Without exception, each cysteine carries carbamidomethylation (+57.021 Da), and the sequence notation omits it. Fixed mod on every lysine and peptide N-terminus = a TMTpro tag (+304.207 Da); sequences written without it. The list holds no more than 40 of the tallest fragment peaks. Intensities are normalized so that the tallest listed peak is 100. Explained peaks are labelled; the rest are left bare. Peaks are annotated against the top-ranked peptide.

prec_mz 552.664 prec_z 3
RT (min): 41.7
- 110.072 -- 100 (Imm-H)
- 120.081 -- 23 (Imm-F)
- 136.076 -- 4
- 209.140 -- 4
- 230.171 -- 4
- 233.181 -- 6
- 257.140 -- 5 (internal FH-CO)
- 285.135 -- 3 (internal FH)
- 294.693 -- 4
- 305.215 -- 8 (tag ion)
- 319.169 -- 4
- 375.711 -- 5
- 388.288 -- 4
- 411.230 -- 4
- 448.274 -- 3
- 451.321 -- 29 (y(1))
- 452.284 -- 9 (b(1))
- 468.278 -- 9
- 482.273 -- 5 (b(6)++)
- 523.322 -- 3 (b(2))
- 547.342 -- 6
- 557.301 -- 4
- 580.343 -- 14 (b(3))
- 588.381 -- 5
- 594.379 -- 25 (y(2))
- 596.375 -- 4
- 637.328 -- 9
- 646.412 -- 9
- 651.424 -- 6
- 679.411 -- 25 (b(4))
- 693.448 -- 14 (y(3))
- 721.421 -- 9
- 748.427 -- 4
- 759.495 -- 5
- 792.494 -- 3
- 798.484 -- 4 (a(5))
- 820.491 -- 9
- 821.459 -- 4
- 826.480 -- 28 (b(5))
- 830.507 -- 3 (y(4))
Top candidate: FAGVFHVE[+14.0157]K (fairly confident)
Modifications: methylation on E8; Formula: C67[13C]14H124N14[15N]4O18; Calculated monoisotopic mass: 1654.9692 Da; Matched intensity: 70%; Bond coverage: 8 of 8; From protein: CD44 antigen (CD44, P16070); Observed mass: 1654.970 Da; Residues the ladder does not order: none

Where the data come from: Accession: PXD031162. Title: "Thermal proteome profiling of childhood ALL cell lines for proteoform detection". The origin of the sample is Homo sapiens. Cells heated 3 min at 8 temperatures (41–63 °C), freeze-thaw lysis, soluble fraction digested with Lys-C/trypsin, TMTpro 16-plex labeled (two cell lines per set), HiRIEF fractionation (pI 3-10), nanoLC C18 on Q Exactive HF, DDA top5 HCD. The digesting enzyme was trypsin. Spectra from Q Exactive HF, fragmentation method HCD.